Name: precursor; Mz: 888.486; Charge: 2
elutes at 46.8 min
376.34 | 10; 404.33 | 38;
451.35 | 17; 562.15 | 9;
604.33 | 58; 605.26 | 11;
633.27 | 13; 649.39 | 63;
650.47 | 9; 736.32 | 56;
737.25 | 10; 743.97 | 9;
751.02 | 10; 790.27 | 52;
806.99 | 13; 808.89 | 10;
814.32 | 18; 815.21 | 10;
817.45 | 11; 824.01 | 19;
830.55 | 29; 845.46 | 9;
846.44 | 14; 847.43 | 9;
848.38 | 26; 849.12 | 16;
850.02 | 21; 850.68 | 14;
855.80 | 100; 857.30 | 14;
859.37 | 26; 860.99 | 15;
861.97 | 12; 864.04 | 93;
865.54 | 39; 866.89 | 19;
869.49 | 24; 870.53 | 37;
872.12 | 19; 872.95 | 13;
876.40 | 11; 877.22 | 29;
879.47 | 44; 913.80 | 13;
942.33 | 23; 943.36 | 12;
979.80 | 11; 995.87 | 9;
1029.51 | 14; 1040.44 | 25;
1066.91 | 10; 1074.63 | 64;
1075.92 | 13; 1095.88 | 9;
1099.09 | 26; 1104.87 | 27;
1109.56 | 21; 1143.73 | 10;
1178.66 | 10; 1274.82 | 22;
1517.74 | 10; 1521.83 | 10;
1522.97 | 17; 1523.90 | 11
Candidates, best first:
1. (tmtpro)-VMS(ph)PLQSPTK(tmtpro), 0.99
PTMs: a TMTpro tag on the N-terminus, phosphorylation on S3 and a TMTpro tag on K10; Calculated monoisotopic mass: 1774.9550 Da; Intensity explained: 36%; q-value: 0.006; Source protein: Pleckstrin homology domain-containing family A member 7 (Plekha7, Q3UIL6); Stretches of unproven order: M2-S3, P4-Q6, P8-T9
Assigned peaks:
376.34  a_1
404.33  b_1
451.35  y_1
604.33  b_3-H3PO4
605.26  b_3-H3PO4 M+1
649.39  y_3
650.47  y_3 M+1
736.32  y_4
737.25  y_4 M+1
814.32  b_5-H3PO4
815.21  b_5-H3PO4 M+1
846.44  y_5-H2O
847.43  y_5-H2O M+1
879.47  precursor-H2O^2
1029.51  b_7-H3PO4
1040.44  b_6
1074.63  y_7
1109.56  b_7-H2O
1143.73  y_8-H3PO4
1274.82  y_9-H3PO4

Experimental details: The sample originates from Mus musculus. Proteins were proteolysed with Lys-C. Ions fragmented via CID. Fragment m/z values are accurate only to about 0.5.